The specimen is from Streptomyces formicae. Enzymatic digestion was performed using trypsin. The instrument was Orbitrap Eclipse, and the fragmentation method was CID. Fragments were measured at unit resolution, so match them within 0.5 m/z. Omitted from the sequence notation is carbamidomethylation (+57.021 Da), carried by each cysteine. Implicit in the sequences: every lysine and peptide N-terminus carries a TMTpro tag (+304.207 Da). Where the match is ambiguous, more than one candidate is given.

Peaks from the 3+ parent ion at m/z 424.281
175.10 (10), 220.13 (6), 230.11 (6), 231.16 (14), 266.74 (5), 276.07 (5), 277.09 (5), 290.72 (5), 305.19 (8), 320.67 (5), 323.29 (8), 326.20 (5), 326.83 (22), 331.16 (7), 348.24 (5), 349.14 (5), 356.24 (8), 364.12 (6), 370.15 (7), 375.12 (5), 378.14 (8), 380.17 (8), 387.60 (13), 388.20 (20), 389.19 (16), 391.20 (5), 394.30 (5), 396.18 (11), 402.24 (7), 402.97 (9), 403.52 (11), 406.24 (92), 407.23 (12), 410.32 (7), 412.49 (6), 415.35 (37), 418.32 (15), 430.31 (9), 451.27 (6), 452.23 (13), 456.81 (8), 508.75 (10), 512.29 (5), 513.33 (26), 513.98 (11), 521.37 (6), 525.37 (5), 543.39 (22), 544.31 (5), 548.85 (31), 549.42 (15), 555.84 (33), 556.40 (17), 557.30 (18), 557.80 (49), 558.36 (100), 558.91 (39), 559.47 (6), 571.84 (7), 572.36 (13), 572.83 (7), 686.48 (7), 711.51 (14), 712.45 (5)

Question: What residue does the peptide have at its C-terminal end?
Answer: Arginine (R)

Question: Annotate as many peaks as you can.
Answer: 175.10 is y1 +R, 430.31 is y4 +ALA, 543.39 is y5 +L, 711.51 is y7 +PA, 406.24 is y8++ +V, 231.16 is b1++ +R, 456.81 is b6++, 513.33 is b7++ +L, 548.85 is b8++ +A, 418.32 is precursor-H2O+++, 544.31 is y5 iso1, 712.45 is y7 iso1

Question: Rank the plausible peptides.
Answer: RVPALALAR [0.99]

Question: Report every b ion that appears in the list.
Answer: b1, b6, b7 and b8.

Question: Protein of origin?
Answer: Oxidoreductase (KY5_6929, A0A291QK96), residues 146 to 154.